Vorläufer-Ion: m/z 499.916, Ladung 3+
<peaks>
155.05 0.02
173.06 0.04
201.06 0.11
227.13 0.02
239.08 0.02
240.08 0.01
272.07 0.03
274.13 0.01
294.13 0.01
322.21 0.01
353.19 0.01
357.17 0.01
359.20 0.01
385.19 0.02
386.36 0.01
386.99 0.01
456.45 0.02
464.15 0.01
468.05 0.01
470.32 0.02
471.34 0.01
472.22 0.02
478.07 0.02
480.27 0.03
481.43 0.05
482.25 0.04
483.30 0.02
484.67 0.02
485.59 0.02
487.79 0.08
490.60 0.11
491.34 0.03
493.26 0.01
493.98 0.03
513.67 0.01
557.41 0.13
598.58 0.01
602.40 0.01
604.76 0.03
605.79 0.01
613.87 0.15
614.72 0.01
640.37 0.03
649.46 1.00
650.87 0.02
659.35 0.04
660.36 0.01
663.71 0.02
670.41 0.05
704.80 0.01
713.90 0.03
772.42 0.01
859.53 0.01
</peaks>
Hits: {"AEALSDFTHLHEK": "99%"}
PTMs: none
Chemical formula: C66H100N18O22
Calculated mass: 1496.7260 Da
Matched intensity: 64%
Bond coverage: 6 of 12
Precursor neutral mass: 1496.726 Da
Peptide ends: one end was not made by the enzyme
Residues the ladder does not order: F7-K13
Interpreted peaks:
649.46  y11++
613.87  y10++
557.41  y9++
201.06  b2
173.06  a2
713.90  y12++
272.07  b3
493.98  precursor-H2O+++
604.76  y10-H2O++
640.37  y11-H2O++
456.45  y7++
472.22  b5

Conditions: Acquisition: CID on Orbitrap Fusion ETD. Expect fragment mass errors of up to 0.5 m/z. Origin: chemical peptide synthesis.